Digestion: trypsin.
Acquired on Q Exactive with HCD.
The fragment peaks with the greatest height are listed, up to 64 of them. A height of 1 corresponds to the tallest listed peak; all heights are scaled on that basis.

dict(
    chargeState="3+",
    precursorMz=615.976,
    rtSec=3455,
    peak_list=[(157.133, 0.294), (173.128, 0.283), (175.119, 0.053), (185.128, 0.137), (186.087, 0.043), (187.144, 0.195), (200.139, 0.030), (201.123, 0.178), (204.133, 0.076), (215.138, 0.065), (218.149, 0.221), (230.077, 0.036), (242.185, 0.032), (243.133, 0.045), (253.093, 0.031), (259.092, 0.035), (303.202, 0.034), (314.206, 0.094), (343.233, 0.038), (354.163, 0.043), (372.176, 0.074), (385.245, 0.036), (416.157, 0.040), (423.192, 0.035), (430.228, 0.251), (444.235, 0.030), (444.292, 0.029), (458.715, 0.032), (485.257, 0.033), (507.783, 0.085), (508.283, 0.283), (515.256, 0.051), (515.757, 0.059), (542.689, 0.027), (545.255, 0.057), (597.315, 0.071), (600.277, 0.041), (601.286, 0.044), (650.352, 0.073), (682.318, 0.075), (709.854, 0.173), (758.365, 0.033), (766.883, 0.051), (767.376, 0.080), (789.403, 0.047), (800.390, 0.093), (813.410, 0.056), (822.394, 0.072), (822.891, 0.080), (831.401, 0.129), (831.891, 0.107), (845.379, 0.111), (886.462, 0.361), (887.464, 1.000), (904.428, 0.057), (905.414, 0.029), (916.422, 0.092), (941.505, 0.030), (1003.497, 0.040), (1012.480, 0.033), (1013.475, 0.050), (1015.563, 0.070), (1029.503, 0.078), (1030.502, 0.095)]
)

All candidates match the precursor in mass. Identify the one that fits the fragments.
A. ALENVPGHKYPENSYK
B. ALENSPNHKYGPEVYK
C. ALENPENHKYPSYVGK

Answer C: ALENPENHKYPSYVGK. Matched b and y ions: 4 for A, 5 for B and 10 for C.

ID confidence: high, 99%
Annotation: 204.133 y2; 303.202 y3; 650.352 y6; 813.410 y7; 941.505 y8; 709.854 y12^2+; 766.883 y13^2+; 831.401 y14^2+; 185.128 b2; 905.414 b8; 758.365 y13-17^2+; 822.394 y14-18^2+; 822.891 y14-17^2+; 682.318 b12-17^2+; 157.133 a2
Likely co-fragmented peptide: TLKPSEELVGR (2+), giving 175.119 y1; 215.138 b2; 343.233 b3; 444.292 y4; 789.403 y7; 886.462 y8